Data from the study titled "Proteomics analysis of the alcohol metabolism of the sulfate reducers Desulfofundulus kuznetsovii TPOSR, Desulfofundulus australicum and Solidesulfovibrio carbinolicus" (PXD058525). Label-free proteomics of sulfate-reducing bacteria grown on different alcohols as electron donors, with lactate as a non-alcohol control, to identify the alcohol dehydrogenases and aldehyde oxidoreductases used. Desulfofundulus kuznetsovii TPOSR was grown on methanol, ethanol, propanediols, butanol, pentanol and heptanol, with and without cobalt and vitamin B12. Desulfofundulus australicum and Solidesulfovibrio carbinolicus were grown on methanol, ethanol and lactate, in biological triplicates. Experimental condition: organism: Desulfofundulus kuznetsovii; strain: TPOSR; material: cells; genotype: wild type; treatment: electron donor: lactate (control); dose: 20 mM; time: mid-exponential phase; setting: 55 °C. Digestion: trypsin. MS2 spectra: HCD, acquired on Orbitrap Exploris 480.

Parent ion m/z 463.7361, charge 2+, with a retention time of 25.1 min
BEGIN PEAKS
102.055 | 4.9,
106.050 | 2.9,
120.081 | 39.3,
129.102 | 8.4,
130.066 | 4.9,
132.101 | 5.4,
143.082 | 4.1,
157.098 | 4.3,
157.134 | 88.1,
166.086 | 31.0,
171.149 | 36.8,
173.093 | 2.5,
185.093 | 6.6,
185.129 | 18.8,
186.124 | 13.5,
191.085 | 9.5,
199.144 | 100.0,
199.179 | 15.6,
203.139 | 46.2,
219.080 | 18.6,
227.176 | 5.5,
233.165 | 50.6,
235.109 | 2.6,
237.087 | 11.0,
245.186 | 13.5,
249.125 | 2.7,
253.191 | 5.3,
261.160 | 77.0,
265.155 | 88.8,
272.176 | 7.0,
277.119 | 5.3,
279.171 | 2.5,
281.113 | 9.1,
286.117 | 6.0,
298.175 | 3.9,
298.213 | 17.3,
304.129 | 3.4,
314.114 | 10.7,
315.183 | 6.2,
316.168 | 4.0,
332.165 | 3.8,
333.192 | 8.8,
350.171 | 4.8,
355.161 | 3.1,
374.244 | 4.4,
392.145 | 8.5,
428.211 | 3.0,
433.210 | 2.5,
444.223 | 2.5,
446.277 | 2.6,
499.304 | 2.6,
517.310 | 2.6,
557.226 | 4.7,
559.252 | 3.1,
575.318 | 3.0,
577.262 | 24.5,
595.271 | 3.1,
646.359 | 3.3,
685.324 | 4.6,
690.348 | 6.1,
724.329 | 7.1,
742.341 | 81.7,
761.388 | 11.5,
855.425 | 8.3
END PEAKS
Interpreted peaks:
ion	m/z
y(1)	166.086
y(2)	281.113
y(4)	557.226
y(5)	685.324
y(6)	742.341
y(7)	855.425
y(7)^2	428.211
b(2)	185.129
b(5)	517.310
b(6)	646.359
b(7)	761.388
y(3)-H2O	392.145
y(6)-H2O	724.329
b(5)-H2O	499.304
a(2)	157.134
internal GKF	333.192
internal LGKF	446.277
imm(E)	102.055
imm(F)	120.081
Rank 1: ALGKFEDF [99%]
Chemical formula: C44H63N9O13; Calculated monoisotopic mass: 925.4545 Da; Share of listed intensity explained: 34%; Bonds covered: 7 of 7; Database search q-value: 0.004; Source protein: Quinone-modifying oxidoreductase subunit QmoA (SAMN02745218_02688, A0A1M5D0N6); Measured neutral mass: 925.458 Da; Termini: one end was not made by the enzyme; Order not shown by the fragments: none